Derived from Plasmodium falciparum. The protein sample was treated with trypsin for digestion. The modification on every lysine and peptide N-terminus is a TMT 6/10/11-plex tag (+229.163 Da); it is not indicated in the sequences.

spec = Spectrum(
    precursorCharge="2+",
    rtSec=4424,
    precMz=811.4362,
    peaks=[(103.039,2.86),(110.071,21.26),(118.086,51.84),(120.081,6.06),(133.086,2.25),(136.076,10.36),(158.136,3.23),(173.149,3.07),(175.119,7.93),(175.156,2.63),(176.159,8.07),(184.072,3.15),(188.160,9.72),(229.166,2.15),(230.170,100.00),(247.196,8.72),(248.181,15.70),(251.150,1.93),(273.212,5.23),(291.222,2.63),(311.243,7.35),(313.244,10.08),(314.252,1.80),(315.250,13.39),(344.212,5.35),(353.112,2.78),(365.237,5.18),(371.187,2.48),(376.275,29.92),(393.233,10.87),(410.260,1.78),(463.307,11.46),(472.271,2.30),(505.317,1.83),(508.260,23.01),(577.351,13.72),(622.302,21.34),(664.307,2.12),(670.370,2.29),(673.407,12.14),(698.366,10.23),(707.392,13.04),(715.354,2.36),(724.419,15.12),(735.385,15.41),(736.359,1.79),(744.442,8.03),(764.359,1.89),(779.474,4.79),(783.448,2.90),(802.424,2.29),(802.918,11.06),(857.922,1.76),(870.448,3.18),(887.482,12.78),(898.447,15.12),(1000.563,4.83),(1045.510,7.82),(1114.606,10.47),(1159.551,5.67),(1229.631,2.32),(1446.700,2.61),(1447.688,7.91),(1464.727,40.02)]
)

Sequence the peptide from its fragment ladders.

For precursor m/z 811.4362 and charge 2+: neutral mass 1620.858 Da.

y ions in order from the C-terminus, measured from water plus a proton (19.018):
y1 376.275: +357.257 = K(+229.16)
y2 463.307: +87.032 = S
y3 577.351: +114.044 = N
y4 724.419: +147.068 = F
y5 887.482: +163.063 = Y
y6 1000.563: +113.081 = L/I
y7 1114.606: +114.043 = N
y8 1229.631: +115.025 = D
Taking the last y ion from MH+ leaves 392.23 = Y with the terminal +229.16

In the b series, reading runs from the N-terminus and begins at a proton (1.007):
b1 393.233: +392.226 = Y with the terminal +229.16
b2 508.260: +115.027 = D
b3 622.302: +114.042 = N
b4 735.385: +113.083 = L/I
b5 898.447: +163.062 = Y
b6 1045.510: +147.063 = F
b7 1159.551: +114.041 = N
Delta (MH+ - H2O - last b): 444.30 = tentatively K(+229.16) + S, order unknown

For the matched peptide, YDNLYFNSK, the calculated mass is 1620.855 Da. The steps do not tell L from I, so the letters chosen there are not shown by the ladders.

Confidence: very strong
Ion assignments: y1 +K (376.275) | y2 +S (463.307) | y3 +N (577.351) | y4 +F (724.419) | y5 +Y (887.482) | y6 +L (1000.563) | y7 +N (1114.606) | y8 +D (1229.631) | b1 +Y (393.233) | b2 +D (508.260) | b3 +N (622.302) | b4 +L (735.385) | b5 +Y (898.447) | b6 +F (1045.510) | b7 +N (1159.551) | y4-NH3 (707.392) | y5-NH3 (870.448) | a1 (365.237) | parent-H2O^2 (802.424) | parent-NH3^2 (802.918) | immonium F (120.081) | immonium Y (136.076) | intact tag (230.170)